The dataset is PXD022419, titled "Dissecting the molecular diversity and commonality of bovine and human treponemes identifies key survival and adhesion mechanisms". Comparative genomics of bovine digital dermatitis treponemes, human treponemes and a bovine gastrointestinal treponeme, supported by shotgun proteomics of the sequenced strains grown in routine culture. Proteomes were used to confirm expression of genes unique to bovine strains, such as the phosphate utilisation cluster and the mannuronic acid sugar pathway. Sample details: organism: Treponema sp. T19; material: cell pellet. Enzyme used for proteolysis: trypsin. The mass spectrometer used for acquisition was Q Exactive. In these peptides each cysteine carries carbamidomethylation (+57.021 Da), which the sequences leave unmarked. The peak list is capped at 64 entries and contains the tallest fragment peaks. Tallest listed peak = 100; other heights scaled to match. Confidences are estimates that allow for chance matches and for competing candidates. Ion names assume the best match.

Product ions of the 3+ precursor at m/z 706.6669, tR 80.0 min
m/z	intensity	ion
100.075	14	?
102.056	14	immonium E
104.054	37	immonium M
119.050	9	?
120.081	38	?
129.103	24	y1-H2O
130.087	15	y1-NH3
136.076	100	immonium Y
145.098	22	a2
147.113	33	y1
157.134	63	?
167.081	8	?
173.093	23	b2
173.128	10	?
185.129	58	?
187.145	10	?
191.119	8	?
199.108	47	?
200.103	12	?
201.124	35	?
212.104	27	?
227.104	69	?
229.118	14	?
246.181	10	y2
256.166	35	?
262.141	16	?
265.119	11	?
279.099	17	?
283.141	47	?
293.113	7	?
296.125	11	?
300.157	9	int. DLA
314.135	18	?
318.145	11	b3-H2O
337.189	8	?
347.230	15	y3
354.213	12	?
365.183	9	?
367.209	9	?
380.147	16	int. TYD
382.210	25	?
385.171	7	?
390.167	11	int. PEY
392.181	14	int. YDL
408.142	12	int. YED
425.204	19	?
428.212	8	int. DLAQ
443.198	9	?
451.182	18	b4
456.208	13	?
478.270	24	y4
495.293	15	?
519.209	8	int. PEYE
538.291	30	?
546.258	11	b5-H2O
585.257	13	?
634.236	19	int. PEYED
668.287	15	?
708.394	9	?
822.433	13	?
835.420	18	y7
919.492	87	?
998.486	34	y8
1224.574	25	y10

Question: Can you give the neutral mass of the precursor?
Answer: That works out to 2116.979 Da: (m/z − 1.00728) × 3.

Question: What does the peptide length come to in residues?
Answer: Its length is 18 residues.

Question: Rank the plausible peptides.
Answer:
#1 ATYDLAQMPEYEDLMTVK	0.99

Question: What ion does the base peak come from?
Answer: For m/z 136.076, the assignment is immonium Y: the immonium ion of tyrosine.

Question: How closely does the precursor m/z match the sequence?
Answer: The error is +4.3 ppm relative to the theoretical m/z of 706.6638.